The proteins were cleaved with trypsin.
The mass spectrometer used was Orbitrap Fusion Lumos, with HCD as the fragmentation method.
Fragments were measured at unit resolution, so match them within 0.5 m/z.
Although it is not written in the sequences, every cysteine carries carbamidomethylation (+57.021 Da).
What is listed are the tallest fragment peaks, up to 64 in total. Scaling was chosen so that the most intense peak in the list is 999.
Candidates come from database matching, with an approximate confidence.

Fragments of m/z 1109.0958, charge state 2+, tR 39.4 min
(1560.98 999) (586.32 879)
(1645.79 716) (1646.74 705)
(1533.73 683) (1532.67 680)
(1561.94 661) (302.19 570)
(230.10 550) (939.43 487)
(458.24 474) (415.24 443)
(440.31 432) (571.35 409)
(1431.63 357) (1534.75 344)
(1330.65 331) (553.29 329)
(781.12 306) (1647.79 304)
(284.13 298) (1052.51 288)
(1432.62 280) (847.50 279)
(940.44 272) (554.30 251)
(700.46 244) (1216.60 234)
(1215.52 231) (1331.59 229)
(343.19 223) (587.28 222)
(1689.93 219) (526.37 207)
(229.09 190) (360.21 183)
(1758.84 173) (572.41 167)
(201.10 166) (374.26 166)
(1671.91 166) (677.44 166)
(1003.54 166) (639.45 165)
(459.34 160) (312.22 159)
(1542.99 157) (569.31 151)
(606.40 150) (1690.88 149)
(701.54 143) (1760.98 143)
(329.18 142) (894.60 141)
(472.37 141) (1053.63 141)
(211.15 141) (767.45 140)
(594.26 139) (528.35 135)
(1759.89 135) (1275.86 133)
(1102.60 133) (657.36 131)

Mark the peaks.
360.21: y4, 606.40: y6 +FV, 677.44: y7 +A, 847.50: y9 +GL, 1003.54: y11 +GV, 553.29: y12++ +T, 1275.86: y14 +GN, 1560.98: y17 +PTS, 781.12: y17++, 1689.93: y18 +E, 302.19: b3 +DSV, 415.24: b4 +I, 528.35: b5 +I, 657.36: b6 +E, 1758.84: b18, 201.10: y2-NH3, 343.19: y4-NH3, 1671.91: y18-H2O, 284.13: b3-H2O, 639.45: b6-H2O, 1561.94: y17 13C, 1690.88: y18 13C, 1759.89: b18 13C

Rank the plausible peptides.
1. DSVIIEPTSGNTGVGLAFVAAAK	very strong, 99%

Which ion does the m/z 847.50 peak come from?
m/z: 847.50 | Ion: y9 | Description: the last 9 residues (GLAFVAAAK), charge 1+

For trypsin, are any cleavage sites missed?
Zero missed sites.

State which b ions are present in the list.
b3, b4, b5, b6 and b18.